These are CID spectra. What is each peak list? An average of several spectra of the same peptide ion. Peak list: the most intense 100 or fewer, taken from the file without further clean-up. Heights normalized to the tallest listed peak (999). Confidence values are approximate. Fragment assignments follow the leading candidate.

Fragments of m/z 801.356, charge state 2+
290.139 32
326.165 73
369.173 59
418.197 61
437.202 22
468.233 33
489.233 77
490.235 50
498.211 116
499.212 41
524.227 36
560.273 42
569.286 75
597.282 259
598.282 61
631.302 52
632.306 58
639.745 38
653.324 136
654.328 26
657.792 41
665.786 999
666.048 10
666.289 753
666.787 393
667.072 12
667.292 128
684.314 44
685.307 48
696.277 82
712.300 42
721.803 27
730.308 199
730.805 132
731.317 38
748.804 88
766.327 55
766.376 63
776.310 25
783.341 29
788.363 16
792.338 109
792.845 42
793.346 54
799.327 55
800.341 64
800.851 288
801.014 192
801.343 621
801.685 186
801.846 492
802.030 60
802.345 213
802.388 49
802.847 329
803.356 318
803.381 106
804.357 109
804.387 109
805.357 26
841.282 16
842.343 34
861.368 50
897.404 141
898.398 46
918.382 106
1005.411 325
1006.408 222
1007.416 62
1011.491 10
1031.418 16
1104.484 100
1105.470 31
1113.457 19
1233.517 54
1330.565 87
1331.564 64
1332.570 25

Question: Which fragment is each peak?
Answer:
290.139	y2
326.165	int. PEV
369.173	b4
418.197	y4
489.233	y5
490.235	y5 iso1
498.211	b5
499.212	b5 iso1
560.273	y6
569.286	a6
597.282	b6
598.282	b6 iso1
631.302	y7
665.786	y14^2
666.289	y14^2 iso1
666.787	y14^2 iso2
667.292	y14^2 iso3
684.314	b7
721.803	y15-17^2
730.308	y15^2
730.805	y15^2 iso1
731.317	y15^2 iso2
792.338	prec-18^2
792.845	prec-18^2 iso1
793.346	prec-18^2 iso2
799.327	b8
801.343	prec^2
801.846	prec^2 iso1
802.345	prec^2 iso2
802.847	prec^2 iso3
918.382	y10
1005.411	y11
1006.408	y11 iso1
1007.416	y11 iso2
1104.484	y12
1105.470	y12 iso1
1113.457	b12
1233.517	y13
1330.565	y14
1331.564	y14 iso1
1332.570	y14 iso2

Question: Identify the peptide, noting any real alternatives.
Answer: AAEPEVSDGDAAAGADR 99%

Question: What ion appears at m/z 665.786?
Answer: mz=665.786; ion=y14^2; description=the last 14 residues (PEVSDGDAAAGADR), charge 2+